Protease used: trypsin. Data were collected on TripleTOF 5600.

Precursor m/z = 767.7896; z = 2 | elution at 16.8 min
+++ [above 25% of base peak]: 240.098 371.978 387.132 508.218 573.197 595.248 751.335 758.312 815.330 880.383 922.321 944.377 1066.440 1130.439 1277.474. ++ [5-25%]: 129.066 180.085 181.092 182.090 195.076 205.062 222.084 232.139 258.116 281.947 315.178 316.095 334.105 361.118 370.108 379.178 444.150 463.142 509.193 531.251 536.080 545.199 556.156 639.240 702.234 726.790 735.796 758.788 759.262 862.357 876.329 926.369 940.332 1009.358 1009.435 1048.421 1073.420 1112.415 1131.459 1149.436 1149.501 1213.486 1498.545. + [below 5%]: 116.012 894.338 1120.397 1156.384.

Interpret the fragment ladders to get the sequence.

The precursor has m/z 767.7896 and charge 2+, which gives a neutral mass of 1533.565 Da.

y series from the C-terminal end, starting value H2O + H+ (19.018):
y2 232.139: +213.121 = a gap (could be G + R, or N + V, in either order)
y3 379.178: +147.039 = M(+15.99)
y4 508.218: +129.040 = E
y5 595.248: +87.030 = S
y6 758.312: +163.064 = Y
y7 815.330: +57.018 = G
y8 944.377: +129.047 = E
y9 1073.420: +129.043 = E
y10 1130.439: +57.019 = G
y11 1277.474: +147.035 = M(+15.99)
Delta mass, final y ion to intact peptide (MH+): 257.10 = a gap (could be A + W, or C(+57.02) + P, or E + Q, in either order)

What the steps support is [257.10]M(+15.99)GEEGYSEM(+15.99)[213.121]; they leave the rest open.

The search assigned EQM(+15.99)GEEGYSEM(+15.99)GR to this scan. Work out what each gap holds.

The gap of 257.10 is EQ, calculated 257.101.
The gap of 213.121 is GR, calculated 213.123.
The whole peptide comes to 1533.571 Da, against 1533.565 measured.

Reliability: firm
Peak annotations:
mz,ion
232.139,y2
379.178,y3
508.218,y4
595.248,y5
758.312,y6
815.330,y7
944.377,y8
1073.420,y9
1130.439,y10
1277.474,y11
639.240,y11^2
940.332,b8
315.178,y3-CH4SO
531.251,y5-CH4SO
751.335,y7-CH4SO
926.369,y8-H2O
1066.440,y10-CH4SO
240.098,b2-H2O
387.132,b3-H2O
444.150,b4-H2O
573.197,b5-H2O
702.234,b6-H2O
759.262,b7-H2O
876.329,b8-CH4SO
922.321,b8-H2O
1009.358,b9-H2O
735.796,prec-CH4SO^2
758.788,prec-H2O^2
205.062,int M(+15.99)G
316.095,int M(+15.99)GE-H2O
334.105,int M(+15.99)GE